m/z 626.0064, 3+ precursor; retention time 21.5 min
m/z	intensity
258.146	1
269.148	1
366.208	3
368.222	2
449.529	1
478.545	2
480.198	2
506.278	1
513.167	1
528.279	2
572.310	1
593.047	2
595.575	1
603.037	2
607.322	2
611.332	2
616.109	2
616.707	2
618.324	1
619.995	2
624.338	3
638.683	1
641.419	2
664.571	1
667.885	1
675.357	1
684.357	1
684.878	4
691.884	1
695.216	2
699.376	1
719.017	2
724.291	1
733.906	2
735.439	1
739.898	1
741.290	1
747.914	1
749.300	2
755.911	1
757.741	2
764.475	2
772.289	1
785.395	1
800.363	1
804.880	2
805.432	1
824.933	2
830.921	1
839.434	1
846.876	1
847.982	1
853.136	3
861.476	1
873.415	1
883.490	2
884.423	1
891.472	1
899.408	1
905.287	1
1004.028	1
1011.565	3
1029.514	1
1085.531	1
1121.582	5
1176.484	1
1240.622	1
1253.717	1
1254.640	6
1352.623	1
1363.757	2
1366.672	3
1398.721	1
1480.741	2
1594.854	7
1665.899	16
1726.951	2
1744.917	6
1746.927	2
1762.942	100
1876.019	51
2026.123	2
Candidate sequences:
- IPANLLDQFEKQLPLH 99%
Calculated monoisotopic mass: 1875.0254 Da | Share of listed intensity explained: 69% | Bonds covered: 9 of 15
Peak identities: 1762.942 y15 | 1876.019 prec | 1665.899 y14 | 1594.854 y13 | 1744.917 y15-H2O | 1254.640 y10 | 1121.582 y9-H2O | 366.208 y3 | 1011.565 y8 | 624.338 internal-PANLLD | 824.933 y14-NH3²⁺ | 619.995 prec-H2O³⁺ | 368.222 y6²⁺ | 506.278 y8²⁺ | 755.911 b13²⁺ | 675.357 y11-H2O²⁺ | 735.439 y6 | 684.357 y11²⁺ | 699.376 b12²⁺ | 258.146 internal-EK

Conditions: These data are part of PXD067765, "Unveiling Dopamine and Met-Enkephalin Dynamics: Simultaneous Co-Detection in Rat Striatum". Species: Rattus norvegicus. Fast-scan cyclic voltammetry at carbon microelectrodes was used to co-detect dopamine and met-enkephalin release in rat striatal slices under electrical stimulation of varying parameters. Peptides released from slices were captured on C18 microbeads and analysed by mass spectrometry to validate the enkephalin signals. The peptides went into the measurement without being digested by a protease. Note that the instrument was timsTOF Pro 2.